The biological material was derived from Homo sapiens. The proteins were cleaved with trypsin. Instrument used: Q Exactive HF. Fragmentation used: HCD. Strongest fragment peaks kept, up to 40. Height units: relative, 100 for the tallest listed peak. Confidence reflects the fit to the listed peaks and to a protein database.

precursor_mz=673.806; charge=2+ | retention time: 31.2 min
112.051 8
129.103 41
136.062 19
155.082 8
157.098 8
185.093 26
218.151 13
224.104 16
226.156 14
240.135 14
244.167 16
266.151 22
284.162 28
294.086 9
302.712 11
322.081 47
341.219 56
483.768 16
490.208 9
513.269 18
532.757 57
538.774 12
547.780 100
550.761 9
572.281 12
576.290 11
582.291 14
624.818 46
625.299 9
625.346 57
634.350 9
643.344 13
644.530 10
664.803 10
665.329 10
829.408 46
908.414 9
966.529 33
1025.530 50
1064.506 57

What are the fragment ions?
244.167 = y(2)+ +PK, 341.219 = y(3)+ +P, 643.344 = y(7)+, 829.408 = y(9)+ +GE, 1025.530 = y(11)+ +PV, 513.269 = y(11)++, 155.082 = b(2)+ +PG, 322.081 = b(3)+ +S[+79.9663], 129.103 = y(1)-H2O+, 226.156 = y(2)-H2O+, 547.780 = y(12)-H3PO4++, 576.290 = y(13)-H3PO4++, 224.104 = b(3)-H3PO4+, 908.414 = b(11)-H3PO4+, 294.086 = a(3)+, 624.818 = precursor-H3PO4++, 664.803 = precursor-H2O++, 157.098 = int. VG, 185.093 = int. SP

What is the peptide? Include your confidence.
PGS[+79.9663]PVGEGTGSPPK (prob. 0.99)